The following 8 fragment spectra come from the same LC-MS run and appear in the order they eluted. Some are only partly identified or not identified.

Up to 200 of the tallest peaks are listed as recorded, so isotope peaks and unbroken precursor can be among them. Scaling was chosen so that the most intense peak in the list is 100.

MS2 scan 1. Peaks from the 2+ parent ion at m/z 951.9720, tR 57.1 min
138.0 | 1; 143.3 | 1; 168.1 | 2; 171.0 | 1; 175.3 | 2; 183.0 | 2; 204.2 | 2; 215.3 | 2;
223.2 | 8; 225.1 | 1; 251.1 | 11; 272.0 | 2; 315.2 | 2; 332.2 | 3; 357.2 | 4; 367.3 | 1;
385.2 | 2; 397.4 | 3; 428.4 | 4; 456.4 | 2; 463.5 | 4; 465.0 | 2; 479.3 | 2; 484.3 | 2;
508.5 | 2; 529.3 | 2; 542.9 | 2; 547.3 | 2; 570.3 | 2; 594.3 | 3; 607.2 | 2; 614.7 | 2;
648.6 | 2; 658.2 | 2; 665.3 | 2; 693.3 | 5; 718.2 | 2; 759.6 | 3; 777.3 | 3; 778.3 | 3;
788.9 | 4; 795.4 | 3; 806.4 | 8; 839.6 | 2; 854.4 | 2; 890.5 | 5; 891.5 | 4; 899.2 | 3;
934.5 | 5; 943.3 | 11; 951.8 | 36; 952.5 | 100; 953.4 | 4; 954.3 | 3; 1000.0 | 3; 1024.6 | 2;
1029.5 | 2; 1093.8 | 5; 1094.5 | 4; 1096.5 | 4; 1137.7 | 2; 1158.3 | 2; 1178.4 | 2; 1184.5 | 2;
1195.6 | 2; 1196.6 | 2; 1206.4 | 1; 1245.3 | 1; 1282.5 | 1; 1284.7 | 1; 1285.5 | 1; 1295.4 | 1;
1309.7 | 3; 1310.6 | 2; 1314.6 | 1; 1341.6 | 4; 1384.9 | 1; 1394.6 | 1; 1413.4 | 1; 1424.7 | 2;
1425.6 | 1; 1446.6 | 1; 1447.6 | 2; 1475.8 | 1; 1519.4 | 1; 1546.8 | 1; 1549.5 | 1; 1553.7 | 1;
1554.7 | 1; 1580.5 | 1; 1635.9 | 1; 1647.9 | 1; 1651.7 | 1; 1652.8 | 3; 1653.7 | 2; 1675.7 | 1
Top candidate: HLVEN[Deamidated]NVAMVHDDAPLK [probable] or HLVENN[Deamidated]VAMVHDDAPLK [outside chance]
The peaks do not settle the modification site.
Fragment matches, taking the likeliest candidate: 357.2 y3, 428.4 y4, 658.2 y6, 795.4 y7, 1096.5 y10, 1195.6 y11, 1309.7 y12, 1424.7 y13, 1553.7 y14, 777.3 y14++, 1652.8 y15, 251.1 b2, 479.3 b4, 594.3 b5, 1475.8 b13, 1546.8 b14, 332.2 b3-H2O, 223.2 a2, 943.3 parent-H2O++, 1310.6 y12 isotope, 1425.6 y13 isotope, 1554.7 y14 isotope, 1653.7 y15 isotope

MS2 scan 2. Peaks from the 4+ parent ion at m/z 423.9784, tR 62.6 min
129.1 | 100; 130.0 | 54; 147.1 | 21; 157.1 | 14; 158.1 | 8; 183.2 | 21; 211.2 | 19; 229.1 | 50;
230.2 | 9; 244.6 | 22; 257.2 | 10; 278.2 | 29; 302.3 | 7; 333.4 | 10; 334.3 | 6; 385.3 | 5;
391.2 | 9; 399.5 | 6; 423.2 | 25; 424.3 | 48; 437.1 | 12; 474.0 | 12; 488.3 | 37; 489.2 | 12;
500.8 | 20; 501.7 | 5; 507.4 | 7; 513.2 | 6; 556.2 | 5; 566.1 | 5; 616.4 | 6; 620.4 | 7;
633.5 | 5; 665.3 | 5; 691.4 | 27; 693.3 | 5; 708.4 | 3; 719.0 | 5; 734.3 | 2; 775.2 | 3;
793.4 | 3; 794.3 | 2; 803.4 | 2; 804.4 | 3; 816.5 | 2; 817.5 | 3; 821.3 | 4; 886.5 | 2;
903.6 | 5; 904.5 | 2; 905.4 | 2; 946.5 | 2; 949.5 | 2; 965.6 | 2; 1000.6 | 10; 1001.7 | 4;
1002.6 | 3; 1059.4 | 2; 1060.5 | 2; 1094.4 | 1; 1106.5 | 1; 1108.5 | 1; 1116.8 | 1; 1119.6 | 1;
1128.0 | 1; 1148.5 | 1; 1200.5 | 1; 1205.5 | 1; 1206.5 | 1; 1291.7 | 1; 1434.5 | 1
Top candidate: [Delta:H(2)C(2)]-VMGNAGHPSSLKPIMK [probable]
Fragment matches: 147.1 y1, 278.2 y2, 391.2 y3, 488.3 y4, 244.6 y4++, 616.4 y5, 816.5 y7, 903.6 y8, 1000.6 y9, 500.8 y9++, 633.5 y12++, 719.0 y14++, 257.2 b2, 556.2 b6, 693.3 b7, 708.4 b14++, 129.1 y1-H2O, 946.5 b10-H2O, 229.1 a2, 665.3 a7, 489.2 y4 isotope, 904.5 y8 isotope, 1001.7 y9 isotope

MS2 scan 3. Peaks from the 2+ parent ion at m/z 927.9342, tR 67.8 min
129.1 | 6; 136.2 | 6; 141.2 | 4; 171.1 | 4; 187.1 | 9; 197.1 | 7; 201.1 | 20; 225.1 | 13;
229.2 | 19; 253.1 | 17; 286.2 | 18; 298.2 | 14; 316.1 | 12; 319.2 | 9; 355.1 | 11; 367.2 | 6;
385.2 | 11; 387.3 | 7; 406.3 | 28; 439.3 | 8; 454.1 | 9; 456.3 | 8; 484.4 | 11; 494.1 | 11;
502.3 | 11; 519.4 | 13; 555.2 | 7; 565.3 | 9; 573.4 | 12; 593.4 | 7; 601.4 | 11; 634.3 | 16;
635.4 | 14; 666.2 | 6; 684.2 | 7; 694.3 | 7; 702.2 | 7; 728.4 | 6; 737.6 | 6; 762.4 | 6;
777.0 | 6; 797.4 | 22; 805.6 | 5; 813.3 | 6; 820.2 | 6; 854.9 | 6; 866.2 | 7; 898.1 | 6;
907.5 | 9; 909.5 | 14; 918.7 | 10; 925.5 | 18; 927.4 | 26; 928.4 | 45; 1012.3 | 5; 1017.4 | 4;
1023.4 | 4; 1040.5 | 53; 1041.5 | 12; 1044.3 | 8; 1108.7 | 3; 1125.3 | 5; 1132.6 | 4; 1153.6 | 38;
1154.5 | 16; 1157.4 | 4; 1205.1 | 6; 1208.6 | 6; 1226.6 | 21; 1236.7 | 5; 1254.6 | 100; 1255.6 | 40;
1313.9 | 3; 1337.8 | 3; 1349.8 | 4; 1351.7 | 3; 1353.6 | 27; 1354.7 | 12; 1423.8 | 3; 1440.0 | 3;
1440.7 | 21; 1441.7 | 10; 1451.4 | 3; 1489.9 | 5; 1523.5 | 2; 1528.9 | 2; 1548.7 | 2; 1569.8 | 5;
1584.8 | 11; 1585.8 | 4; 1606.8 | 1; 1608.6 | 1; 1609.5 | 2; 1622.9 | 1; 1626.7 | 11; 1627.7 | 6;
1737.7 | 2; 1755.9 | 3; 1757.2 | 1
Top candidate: VEGESVTLDQYDISGS[Formyl]K [favoured] or VEGESVTLDQYDIS[Formyl]GSK [outside chance]
The peaks do not settle the modification site.
Fragment matches, taking the likeliest candidate: 319.2 y3, 406.3 y4, 519.4 y5, 634.3 y6, 797.4 y7, 925.5 y8, 1040.5 y9, 1153.6 y10, 1254.6 y11, 1353.6 y12, 1440.7 y13, 1569.8 y14, 1626.7 y15, 1755.9 y16, 229.2 b2, 286.2 b3, 601.4 b6, 129.1 y1-H2O, 907.5 y8-H2O, 1023.4 y9-NH3, 1236.7 y11-H2O, 1423.8 y13-NH3, 484.4 b5-H2O, 684.2 b7-H2O, 201.1 a2, 387.3 a4, 573.4 a6, 502.3 b5 or y5-NH3, 136.2 imm. Y, 1154.5 y10 isotope, 1255.6 y11 isotope, 1354.7 y12 isotope, 1441.7 y13 isotope, 1627.7 y15 isotope

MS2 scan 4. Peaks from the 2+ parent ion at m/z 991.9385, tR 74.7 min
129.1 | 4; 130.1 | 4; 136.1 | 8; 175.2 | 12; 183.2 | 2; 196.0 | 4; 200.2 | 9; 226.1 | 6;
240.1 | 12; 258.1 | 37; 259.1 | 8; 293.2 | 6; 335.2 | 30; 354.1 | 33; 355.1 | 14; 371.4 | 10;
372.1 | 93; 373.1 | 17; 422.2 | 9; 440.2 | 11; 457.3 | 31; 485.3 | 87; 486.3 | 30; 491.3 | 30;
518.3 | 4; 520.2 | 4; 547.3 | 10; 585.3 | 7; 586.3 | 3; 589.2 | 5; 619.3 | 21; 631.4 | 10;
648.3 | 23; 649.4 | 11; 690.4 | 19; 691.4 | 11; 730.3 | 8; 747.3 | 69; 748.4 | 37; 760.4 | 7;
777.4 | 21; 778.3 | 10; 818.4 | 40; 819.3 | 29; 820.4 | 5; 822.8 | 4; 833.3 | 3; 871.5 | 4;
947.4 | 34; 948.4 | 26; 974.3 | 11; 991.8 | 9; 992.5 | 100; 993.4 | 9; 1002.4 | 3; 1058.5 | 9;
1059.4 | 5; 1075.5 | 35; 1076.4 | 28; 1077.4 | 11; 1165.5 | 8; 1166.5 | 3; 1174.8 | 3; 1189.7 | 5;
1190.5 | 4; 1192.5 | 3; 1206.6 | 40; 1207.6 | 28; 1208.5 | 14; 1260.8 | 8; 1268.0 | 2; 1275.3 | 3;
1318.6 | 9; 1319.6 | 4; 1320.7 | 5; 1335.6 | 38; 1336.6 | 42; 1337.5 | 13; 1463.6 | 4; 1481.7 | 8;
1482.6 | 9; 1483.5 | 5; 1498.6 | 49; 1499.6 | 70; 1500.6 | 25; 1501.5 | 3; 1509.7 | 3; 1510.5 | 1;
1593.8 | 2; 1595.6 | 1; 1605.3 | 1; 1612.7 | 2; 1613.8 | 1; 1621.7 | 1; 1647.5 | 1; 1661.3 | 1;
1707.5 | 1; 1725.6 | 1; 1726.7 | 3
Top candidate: T[Formyl]QNIYEMQEAGAQGVC[Carbamidomethyl]R [uncertain] or [Formyl]-TQNIYEMQEAGAQGVC[Carbamidomethyl]R [outside chance]
The peaks do not settle the modification site.
Fragment matches, taking the likeliest candidate: 175.2 y1, 335.2 y2, 491.3 y4, 619.3 y5, 690.4 y6, 747.3 y7, 818.4 y8, 947.4 y9, 1075.5 y10, 1206.6 y11, 1335.6 y12, 1498.6 y13, 258.1 b2, 372.1 b3, 485.3 b4, 648.3 b5, 777.4 b6, 1165.5 b9, 730.3 y7-NH3, 1058.5 y10-NH3, 1189.7 y11-NH3, 1318.6 y12-NH3, 1481.7 y13-NH3, 1593.8 y14-H2O, 240.1 b2-H2O, 354.1 b3-H2O, 631.4 b5-NH3, 760.4 b6-NH3, 457.3 a4, 136.1 imm. Y, 373.1 b3 isotope, 486.3 b4 isotope, 649.4 b5 isotope, 748.4 y7 isotope, 778.3 b6 isotope, 948.4 y9 isotope, 1059.4 y10-NH3 isotope, 1076.4 y10 isotope, 1166.5 b9 isotope, 1190.5 y11-NH3 isotope, 1207.6 y11 isotope, 1319.6 y12-NH3 isotope

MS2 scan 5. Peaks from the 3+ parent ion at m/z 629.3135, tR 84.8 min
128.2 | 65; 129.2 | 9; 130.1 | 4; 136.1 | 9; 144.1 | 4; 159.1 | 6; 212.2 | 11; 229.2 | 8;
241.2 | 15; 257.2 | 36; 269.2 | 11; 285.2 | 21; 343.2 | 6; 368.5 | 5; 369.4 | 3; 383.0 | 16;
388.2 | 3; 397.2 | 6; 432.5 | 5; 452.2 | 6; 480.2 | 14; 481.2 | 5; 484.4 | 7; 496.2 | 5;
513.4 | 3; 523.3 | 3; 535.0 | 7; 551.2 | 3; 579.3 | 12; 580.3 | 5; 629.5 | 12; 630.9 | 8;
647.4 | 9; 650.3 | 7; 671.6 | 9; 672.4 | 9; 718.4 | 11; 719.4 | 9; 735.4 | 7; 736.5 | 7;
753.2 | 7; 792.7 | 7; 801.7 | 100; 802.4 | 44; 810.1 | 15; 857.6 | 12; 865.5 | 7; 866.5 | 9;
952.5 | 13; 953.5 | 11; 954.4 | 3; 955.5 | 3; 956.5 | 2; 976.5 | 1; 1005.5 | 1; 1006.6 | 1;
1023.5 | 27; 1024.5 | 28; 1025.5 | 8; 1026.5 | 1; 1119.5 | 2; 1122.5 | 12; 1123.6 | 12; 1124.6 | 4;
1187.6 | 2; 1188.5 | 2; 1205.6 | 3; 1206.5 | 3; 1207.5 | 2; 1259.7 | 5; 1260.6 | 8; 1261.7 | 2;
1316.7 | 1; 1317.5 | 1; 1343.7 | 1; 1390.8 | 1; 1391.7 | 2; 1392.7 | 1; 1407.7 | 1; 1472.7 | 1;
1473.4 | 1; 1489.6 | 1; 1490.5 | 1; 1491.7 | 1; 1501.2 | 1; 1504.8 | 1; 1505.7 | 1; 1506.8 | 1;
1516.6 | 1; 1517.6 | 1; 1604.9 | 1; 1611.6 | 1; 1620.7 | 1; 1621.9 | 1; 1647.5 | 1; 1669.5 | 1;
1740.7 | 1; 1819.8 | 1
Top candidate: [Acetyl]-IEPNMHVASFAYSHIK [probable]
Fragment matches: 397.2 y3, 484.4 y4, 647.4 y5, 718.4 y6, 865.5 y7, 952.5 y8, 1023.5 y9, 1122.5 y10, 1259.7 y11, 1504.8 y13, 753.2 y13++, 801.7 y14++, 535.0 y14+++, 285.2 b2, 496.2 b4, 383.0 b6++, 128.2 a1, 257.2 a2, 136.1 imm. Y

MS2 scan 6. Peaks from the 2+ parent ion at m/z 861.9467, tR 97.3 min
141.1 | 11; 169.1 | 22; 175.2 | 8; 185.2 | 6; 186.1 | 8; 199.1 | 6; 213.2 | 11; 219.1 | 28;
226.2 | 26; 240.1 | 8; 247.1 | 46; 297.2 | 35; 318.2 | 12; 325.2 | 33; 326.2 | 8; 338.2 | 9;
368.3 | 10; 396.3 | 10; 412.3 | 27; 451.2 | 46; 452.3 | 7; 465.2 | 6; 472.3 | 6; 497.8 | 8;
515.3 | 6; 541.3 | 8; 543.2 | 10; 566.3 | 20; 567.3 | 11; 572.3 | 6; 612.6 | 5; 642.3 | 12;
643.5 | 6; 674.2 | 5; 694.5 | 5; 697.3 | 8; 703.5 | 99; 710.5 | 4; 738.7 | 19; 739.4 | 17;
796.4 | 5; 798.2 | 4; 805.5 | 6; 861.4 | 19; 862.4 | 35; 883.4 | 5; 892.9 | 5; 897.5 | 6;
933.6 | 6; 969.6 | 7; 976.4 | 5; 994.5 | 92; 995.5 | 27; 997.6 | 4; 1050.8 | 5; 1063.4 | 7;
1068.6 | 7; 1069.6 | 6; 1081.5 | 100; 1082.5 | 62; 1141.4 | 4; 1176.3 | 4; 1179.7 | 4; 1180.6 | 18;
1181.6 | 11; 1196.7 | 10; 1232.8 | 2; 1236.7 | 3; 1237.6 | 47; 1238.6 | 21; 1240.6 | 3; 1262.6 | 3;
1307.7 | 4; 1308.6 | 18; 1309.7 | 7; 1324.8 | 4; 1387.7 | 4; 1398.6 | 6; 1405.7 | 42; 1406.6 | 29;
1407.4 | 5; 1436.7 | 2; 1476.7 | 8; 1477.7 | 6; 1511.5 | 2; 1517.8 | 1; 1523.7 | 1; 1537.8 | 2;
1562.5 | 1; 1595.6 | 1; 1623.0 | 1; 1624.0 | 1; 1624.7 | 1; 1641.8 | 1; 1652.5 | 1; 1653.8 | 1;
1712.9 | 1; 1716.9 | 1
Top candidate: VFAPAGVSPTVMN[Deamidated]LYR [secure]
Fragment matches: 175.2 y1, 338.2 y2, 451.2 y3, 566.3 y4, 697.3 y5, 796.4 y6, 897.5 y7, 994.5 y8, 497.8 y8++, 1081.5 y9, 541.3 y9++, 1180.6 y10, 1237.6 y11, 1308.6 y12, 1405.7 y13, 703.5 y13++, 1476.7 y14, 738.7 y14++, 247.1 b2, 318.2 b3, 543.2 b6, 642.3 b7, 976.4 y8-H2O, 1063.4 y9-H2O, 1387.7 y13-H2O, 219.1 a2, 515.3 a6, 452.3 y3 isotope, 643.5 b7 isotope, 995.5 y8 isotope, 1082.5 y9 isotope, 1181.6 y10 isotope, 1238.6 y11 isotope, 1309.7 y12 isotope, 1406.6 y13 isotope, 1477.7 y14 isotope

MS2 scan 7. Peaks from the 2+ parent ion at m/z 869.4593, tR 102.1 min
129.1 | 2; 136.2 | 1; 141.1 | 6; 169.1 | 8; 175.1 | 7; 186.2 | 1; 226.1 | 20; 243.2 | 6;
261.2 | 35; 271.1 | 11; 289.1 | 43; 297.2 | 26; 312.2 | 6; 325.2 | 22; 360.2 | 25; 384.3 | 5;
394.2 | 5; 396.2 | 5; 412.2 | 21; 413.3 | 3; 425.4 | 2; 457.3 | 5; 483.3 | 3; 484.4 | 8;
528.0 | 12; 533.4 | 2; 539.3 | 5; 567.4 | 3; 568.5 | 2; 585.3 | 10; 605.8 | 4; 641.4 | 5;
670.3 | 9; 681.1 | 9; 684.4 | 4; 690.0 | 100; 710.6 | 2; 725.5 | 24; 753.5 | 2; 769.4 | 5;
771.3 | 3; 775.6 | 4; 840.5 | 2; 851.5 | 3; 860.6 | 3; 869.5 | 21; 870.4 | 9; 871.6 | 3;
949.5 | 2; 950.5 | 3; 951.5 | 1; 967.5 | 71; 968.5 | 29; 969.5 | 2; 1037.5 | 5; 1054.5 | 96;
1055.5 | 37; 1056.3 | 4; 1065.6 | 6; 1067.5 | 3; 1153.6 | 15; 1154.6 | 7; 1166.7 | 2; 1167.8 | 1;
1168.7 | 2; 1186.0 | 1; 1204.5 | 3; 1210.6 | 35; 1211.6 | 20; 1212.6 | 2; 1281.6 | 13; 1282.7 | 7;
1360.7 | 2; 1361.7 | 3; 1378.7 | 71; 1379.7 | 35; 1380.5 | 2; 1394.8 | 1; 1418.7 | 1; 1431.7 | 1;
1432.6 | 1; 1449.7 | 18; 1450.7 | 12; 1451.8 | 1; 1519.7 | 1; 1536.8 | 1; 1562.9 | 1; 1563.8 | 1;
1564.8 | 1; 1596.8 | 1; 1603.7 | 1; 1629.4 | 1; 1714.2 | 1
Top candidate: [Acetyl]-VFAPAGVSPTVMNLHR [favoured]
Fragment matches: 175.1 y1, 312.2 y2, 425.4 y3, 539.3 y4, 670.3 y5, 769.4 y6, 967.5 y8, 484.4 y8++, 1054.5 y9, 528.0 y9++, 1153.6 y10, 1210.6 y11, 605.8 y11++, 1281.6 y12, 641.4 y12++, 1378.7 y13, 690.0 y13++, 1449.7 y14, 725.5 y14++, 289.1 b2, 360.2 b3, 457.3 b4, 585.3 b6, 684.4 b7, 771.3 b8, 1563.8 b15, 950.5 y8-NH3, 1037.5 y9-NH3, 1360.7 y13-H2O, 1361.7 y13-NH3, 681.1 y13-H2O++, 1431.7 y14-H2O, 271.1 b2-H2O, 567.4 b6-H2O, 753.5 b8-H2O, 261.2 a2, 860.6 parent-H2O++, 968.5 y8 isotope, 1055.5 y9 isotope, 1154.6 y10 isotope, 1211.6 y11 isotope, 1282.7 y12 isotope, 1379.7 y13 isotope, 1432.6 y14-H2O isotope, 1450.7 y14 isotope

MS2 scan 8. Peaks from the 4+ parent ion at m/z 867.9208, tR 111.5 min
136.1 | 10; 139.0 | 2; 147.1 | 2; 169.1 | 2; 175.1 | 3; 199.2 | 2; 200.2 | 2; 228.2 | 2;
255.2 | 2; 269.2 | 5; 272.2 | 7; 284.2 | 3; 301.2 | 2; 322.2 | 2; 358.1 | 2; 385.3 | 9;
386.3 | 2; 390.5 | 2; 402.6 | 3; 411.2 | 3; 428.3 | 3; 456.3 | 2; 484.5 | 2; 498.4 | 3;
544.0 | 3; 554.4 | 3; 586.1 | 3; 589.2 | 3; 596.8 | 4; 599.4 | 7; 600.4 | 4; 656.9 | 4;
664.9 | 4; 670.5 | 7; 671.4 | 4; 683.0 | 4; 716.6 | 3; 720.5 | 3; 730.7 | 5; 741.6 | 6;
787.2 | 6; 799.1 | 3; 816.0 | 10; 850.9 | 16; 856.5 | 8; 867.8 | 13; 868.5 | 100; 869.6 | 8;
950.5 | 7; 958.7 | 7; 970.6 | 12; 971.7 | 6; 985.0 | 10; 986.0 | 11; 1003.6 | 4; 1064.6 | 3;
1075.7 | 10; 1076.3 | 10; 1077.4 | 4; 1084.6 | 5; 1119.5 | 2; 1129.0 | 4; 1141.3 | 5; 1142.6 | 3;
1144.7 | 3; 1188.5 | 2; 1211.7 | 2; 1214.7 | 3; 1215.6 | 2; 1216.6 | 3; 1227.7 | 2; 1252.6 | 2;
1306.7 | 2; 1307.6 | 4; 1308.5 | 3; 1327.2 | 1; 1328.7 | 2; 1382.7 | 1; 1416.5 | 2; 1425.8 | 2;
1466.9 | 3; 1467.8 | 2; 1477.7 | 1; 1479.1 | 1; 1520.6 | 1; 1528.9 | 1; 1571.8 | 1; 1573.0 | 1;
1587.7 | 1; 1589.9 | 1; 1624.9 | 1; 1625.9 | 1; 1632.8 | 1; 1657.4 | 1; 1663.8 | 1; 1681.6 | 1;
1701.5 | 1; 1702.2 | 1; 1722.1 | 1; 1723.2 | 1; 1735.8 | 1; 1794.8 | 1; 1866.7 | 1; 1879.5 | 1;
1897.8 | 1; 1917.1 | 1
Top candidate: [Carbamidomethyl]-AFHMDYYHTPLMIGAAGSAYMINDAATILPR [outside chance] or AFH[Carbamidomethyl]MDYYHTPLMIGAAGSAYMINDAATILPR [outside chance] or AFHM[Carbamidomethyl]DYYHTPLMIGAAGSAYMINDAATILPR [outside chance]
The peaks do not settle the modification site.
Fragment matches, taking the likeliest candidate: 175.1 y1, 272.2 y2, 385.3 y3, 498.4 y4, 599.4 y5, 670.5 y6, 741.6 y7, 856.5 y8, 970.6 y9, 1214.7 y11, 1663.8 y16, 1528.9 y28++, 255.2 y2-NH3, 958.7 b17-H2O++, 136.1 imm. Y, 386.3 y3 isotope, 600.4 y5 isotope, 671.4 y6 isotope, 971.7 y9 isotope, 1215.6 y11 isotope

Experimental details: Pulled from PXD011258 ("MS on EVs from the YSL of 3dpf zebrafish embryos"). The biological source of the sample is Danio rerio. The study characterises extracellular vesicles (exosomes) in zebrafish using CD63-pHluorin as a marker. EVs from cultured zebrafish fibroblasts were profiled first. Then EVs from dissociated 3 dpf embryos expressing CD63-pHluorin in the yolk syncytial layer were enriched by GFP-trap and compared with a background pull-down from non-expressing control embryos. The sample: material: extracellular vesicles. Enzyme used for proteolysis: trypsin. Which instrument and fragmentation? LTQ Orbitrap and HCD. Fragment m/z values are accurate only to about 0.5.